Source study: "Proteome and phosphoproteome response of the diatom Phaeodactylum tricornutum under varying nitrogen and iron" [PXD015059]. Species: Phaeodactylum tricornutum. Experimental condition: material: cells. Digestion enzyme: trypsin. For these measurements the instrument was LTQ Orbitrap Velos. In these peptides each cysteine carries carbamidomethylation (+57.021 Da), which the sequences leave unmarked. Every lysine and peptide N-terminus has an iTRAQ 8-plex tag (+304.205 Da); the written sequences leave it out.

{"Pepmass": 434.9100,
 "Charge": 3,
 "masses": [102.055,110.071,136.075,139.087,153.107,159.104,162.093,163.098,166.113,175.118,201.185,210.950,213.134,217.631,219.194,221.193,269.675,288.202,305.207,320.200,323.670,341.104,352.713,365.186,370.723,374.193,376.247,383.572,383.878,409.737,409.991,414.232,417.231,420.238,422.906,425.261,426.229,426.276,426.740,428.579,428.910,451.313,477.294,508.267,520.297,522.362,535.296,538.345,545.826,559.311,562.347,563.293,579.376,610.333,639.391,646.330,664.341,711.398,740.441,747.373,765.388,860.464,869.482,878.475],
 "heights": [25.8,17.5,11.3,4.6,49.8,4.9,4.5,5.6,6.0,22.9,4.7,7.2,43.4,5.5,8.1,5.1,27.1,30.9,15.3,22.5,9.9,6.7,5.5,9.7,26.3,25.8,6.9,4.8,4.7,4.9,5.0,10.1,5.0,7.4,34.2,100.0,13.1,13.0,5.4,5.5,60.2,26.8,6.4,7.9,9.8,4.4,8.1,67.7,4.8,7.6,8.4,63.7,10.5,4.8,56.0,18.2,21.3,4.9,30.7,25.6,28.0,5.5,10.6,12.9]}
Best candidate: EETTLHIR
Est. probability: 90%
Molecular formula: C49[13C]7H95N16[15N]O18
Monoisotopic mass: 1301.7246 Da
Precursor error: -12.6 ppm
Intensity explained: 65%
Bond coverage: 7 of 7
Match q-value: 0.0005
Measured neutral mass: 1301.708 Da
Matched peaks:
m/z 175.12: y1 +R
m/z 288.20: y2 +I
m/z 425.26: y3 +H
m/z 213.13: y3²⁺
m/z 538.35: y4 +L
m/z 269.68: y4²⁺
m/z 639.39: y5 +T
m/z 320.20: y5²⁺
m/z 740.44: y6 +T
m/z 370.72: y6²⁺
m/z 869.48: y7 +E
m/z 563.29: b2 +EE
m/z 664.34: b3 +T
m/z 765.39: b4 +T
m/z 878.48: b5 +L
m/z 508.27: b6²⁺ +H
m/z 646.33: b3-H2O
m/z 747.37: b4-H2O
m/z 860.46: b5-H2O
m/z 535.30: a2
m/z 428.91: p-H2O³⁺
m/z 102.06: E immonium
m/z 110.07: H immonium